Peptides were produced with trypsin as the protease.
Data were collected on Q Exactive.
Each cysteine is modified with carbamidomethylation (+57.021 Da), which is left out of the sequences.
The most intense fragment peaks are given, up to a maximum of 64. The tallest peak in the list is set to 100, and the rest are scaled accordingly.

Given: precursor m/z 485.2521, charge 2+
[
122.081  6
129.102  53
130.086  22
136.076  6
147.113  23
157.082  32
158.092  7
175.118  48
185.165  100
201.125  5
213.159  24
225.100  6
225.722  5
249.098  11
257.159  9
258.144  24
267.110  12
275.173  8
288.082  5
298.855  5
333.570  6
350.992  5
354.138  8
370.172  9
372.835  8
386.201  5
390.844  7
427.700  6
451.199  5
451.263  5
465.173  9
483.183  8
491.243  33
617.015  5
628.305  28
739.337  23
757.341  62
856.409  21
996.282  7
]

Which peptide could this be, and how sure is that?
LVEHSEQK [99%]

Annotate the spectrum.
{"147.113": "y1", "275.173": "y2", "491.243": "y4", "628.305": "y5", "757.341": "y6", "856.409": "y7", "213.159": "b2", "129.102": "y1-H2O", "130.086": "y1-NH3", "257.159": "y2-H2O", "258.144": "y2-NH3", "386.201": "y3-H2O", "739.337": "y6-H2O", "370.172": "y6-H2O²⁺", "185.165": "a2", "249.098": "EH-H2O internal", "267.110": "EH internal", "354.138": "EHS internal", "483.183": "EHSE internal"}

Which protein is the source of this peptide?
Dysferlin (Dysf, A0A0G2K7B6), residues 597 to 604.

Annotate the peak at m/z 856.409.
m/z: 856.409 | Ion: y7 | Description: the last 7 residues (VEHSEQK), charge 1+

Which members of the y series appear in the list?
y1, y2, y4, y5, y6 and y7.